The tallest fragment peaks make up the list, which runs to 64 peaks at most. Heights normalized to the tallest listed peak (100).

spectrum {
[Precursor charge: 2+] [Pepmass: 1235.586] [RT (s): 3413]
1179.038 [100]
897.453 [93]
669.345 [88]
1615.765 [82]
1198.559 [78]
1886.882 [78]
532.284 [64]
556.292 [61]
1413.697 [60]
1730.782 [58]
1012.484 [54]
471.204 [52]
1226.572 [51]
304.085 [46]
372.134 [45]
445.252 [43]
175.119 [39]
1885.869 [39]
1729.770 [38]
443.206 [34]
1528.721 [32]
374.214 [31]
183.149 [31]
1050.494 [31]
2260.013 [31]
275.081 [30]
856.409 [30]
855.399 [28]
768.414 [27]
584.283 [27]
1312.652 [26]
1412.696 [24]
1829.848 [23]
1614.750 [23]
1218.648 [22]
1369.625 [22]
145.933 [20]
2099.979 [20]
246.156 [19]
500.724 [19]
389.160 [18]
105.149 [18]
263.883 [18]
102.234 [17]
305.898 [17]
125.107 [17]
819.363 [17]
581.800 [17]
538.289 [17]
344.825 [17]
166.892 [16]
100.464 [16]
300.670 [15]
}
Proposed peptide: LPC[Carbamidomethyl]GGVGVDSDTIWN[Deamidated]EVHSAGAAR selected as M+1
Confidence: 0.90
Matched intensity: 67%; Bonds covered: 14 of 23; Source protein: Histone deacetylase 4 (HDAC4, P56524); Location: 749-772; Organism: Homo sapiens; Neutral mass: 2469.157 Da (M+1 peak); Order taken from the database: L1-V6, G7-V8, S10-D11, T12-I13, G21-A22
Fragment assignments: 175.119: y1+, 183.149: a2+, 246.156: y2+, 275.081: int C[Carbamidomethyl]GG, 372.134: int PC[Carbamidomethyl]GG, 374.214: y4+, 445.252: y5+, 471.204: int PC[Carbamidomethyl]GGV, 532.284: y6+, 556.292: a6+, 584.283: b6+, 669.345: y7+, 768.414: y8+, 855.399: b9+, 856.409: b9+ 13C, 897.453: y9+, 1012.484: y10+, 1198.559: y11+, 1226.572: precursor-NH3++, 1412.696: y13+, 1413.697: y13+ 13C, 1614.750: y15+, 1615.765: y15+ 13C, 1729.770: y16+, 1730.782: y16+ 13C, 1885.869: y18+, 1886.882: y18+ 13C

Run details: Source species: Homo sapiens. Protein cleavage by trypsin. Peptide fragmentation: HCD.